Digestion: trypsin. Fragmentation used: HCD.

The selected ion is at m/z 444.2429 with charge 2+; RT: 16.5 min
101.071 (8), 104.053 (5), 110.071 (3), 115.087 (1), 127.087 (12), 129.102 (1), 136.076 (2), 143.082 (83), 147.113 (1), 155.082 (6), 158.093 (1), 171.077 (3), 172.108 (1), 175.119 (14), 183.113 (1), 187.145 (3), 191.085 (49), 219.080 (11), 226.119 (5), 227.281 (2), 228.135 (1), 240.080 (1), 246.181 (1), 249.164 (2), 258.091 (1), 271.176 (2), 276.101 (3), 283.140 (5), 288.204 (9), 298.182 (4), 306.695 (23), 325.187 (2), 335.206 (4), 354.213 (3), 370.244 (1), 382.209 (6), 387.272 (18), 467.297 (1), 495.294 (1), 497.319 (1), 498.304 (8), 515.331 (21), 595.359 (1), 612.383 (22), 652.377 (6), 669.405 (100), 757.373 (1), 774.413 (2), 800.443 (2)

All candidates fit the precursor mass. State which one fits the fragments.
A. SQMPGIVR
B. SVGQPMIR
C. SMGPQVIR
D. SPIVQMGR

SMGPQVIR, listed as C. Matched b and y fragment ions: 4 for A, 3 for B, 11 for C and 3 for D.

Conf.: very high, 99%
Assignments:
| m/z | ion |
|---|---|
| 175.119 | y1 |
| 288.204 | y2 |
| 387.272 | y3 |
| 515.331 | y4 |
| 612.383 | y5 |
| 306.695 | y5^2 |
| 669.405 | y6 |
| 335.206 | y6^2 |
| 800.443 | y7 |
| 219.080 | b2 |
| 276.101 | b3 |
| 158.093 | y1-NH3 |
| 271.176 | y2-NH3 |
| 370.244 | y3-NH3 |
| 497.319 | y4-H2O |
| 498.304 | y4-NH3 |
| 595.359 | y5-NH3 |
| 298.182 | y5-NH3^2 |
| 652.377 | y6-NH3 |
| 258.091 | b3-H2O |
| 191.085 | a2 |
| 127.087 | int. GP-CO |
| 155.082 | int. GP |
| 226.119 | int. PQ |
| 228.135 | int. QV |
| 283.140 | int. GPQ |
| 325.187 | int. PQV |
| 382.209 | int. GPQV |
| 101.071 | Q immonium |
| 104.053 | M immonium |